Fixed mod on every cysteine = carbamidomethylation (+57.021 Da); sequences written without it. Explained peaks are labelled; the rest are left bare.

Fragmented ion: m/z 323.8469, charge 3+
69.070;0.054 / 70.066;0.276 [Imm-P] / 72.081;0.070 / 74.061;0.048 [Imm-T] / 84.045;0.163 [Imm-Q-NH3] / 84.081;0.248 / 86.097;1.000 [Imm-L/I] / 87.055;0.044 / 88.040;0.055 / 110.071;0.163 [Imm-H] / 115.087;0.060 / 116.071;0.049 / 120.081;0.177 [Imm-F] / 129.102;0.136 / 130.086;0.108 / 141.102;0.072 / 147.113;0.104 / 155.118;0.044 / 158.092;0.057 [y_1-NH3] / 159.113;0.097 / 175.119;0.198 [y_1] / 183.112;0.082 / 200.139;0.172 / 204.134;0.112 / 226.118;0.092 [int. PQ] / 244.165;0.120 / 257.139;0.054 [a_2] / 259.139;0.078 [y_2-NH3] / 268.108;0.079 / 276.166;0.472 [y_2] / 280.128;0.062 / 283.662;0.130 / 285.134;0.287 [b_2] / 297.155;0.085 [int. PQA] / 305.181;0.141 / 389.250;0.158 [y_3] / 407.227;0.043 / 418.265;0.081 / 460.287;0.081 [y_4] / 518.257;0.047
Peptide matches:
1. FHPQAITR, 0.99
Mods: none; Molecular formula: C44H68N14O11; Theoretical neutral mass: 968.5192 Da; Error: -0.3 ppm; Matched intensity: 61%; Cleavages seen: 5 of 7; Protein: monoamine oxidase (MEDL_58227, A0A8S3UL00); Residues the ladder does not order: F1-H2, P3-Q4

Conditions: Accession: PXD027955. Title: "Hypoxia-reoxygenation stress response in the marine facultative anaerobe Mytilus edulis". The specimen is from Mytilus edulis. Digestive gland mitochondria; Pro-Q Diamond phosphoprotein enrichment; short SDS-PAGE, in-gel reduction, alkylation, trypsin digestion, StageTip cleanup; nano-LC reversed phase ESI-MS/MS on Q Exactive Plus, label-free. Sample details: material: digestive gland mitochondria; extract: phosphoprotein enrichment; treatment: normoxic control. Proteins were proteolysed with trypsin.